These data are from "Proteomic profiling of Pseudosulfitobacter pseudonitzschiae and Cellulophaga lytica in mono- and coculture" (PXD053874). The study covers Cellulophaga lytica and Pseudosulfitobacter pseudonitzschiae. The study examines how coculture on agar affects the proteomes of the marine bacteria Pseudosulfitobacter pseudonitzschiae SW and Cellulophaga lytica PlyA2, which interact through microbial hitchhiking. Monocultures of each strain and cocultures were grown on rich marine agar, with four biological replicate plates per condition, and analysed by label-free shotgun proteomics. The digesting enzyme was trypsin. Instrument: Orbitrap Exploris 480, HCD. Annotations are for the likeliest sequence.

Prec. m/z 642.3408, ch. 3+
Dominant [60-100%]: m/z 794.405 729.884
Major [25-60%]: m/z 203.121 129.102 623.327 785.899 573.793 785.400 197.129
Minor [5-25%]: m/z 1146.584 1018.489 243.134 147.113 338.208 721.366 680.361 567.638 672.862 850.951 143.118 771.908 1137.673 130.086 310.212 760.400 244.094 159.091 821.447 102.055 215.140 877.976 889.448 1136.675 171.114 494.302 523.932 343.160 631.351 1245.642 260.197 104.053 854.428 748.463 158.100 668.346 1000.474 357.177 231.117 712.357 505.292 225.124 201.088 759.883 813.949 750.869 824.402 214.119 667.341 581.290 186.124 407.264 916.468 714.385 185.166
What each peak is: y1 147.11, y2 260.20, y3 407.26, y4 494.30, y5 631.35, y6 760.40, y7 889.45, y8 1018.49, y9 1146.58, y9^2 573.79, y10 1245.64, y10^2 623.33, y11^2 672.86, y12^2 729.88, y13^2 794.41, y14^2 850.95, y14^3 567.64, b2 225.12, b3 338.21, b5 581.29, b6 680.36, b13^2 759.88, y1-H2O 129.10, y1-NH3 130.09, y8-H2O 1000.47, y12-NH3^2 721.37, y13-H2O^2 785.40, y13-NH3^2 785.90, b13-H2O^2 750.87, b14-H2O^2 824.40, a2 197.13, a3 310.21, int(NV-CO) 186.12, int(NV) 214.12, int(IE-CO) 215.14, int(IE) 243.13, int(EN) 244.09, int(ENV) 343.16, int(IEN) 357.18, immonium E 102.06
Candidates:
* [Gln->pyro-Glu]-QLIENVVKEEEHSFLK | 99%
Mods: cyclisation to pyroglutamate on the N-terminus
Calculated monoisotopic mass: 1923.9942 Da
Mass error: +3.3 ppm
Cleavages seen: 14 of 15
From protein: Alanine--tRNA ligase (alaS, F0RBR1)
Location: 358-373
Species: Cellulophaga lytica